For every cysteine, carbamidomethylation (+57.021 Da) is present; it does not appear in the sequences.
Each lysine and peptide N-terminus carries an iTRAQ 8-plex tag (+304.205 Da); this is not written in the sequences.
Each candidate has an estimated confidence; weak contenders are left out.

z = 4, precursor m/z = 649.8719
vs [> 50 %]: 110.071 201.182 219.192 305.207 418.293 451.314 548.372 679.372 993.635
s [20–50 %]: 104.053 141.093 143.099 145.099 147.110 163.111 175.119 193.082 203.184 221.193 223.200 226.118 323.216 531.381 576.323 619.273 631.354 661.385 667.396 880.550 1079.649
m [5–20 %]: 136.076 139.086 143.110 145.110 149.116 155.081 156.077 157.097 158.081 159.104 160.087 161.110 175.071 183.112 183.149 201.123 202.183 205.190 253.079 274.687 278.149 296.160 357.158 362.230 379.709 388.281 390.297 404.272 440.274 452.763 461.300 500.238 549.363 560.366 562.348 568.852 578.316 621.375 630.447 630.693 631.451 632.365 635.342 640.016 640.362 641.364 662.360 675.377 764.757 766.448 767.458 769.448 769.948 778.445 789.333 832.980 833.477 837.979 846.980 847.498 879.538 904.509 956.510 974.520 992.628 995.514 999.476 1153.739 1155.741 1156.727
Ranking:
1) GVVVDKDFSHPQMPK - 0.99
Mass error: -1.0 ppm; Explained intensity: 19%; Bonds covered: 9 of 14; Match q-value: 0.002; Order not shown by the fragments: V4-D7, F8-S9, P11-Q12
Fragment matches: 104.05 imm(M), 110.07 imm(H), 274.69 y2^2, 362.23 b1, 451.31 y1, 452.76 y5^2, 461.30 b2, 548.37 y2, 560.37 b3, 640.02 b12^3, 661.39 b7^2, 769.45 b9-H2O^2, 769.95 b9-H2O^2 M+1, 778.45 b9^2, 837.98 b10-H2O^2, 846.98 b10^2, 904.51 y5

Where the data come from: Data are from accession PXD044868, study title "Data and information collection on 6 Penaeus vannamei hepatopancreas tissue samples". This one is from Penaeus vannamei. Sample details: material: hepatopancreas; treatment: white spot syndrome virus infection; time: 12 h post infection. Proteins were cut into peptides with trypsin. Instrument for these spectra: Q Exactive HF.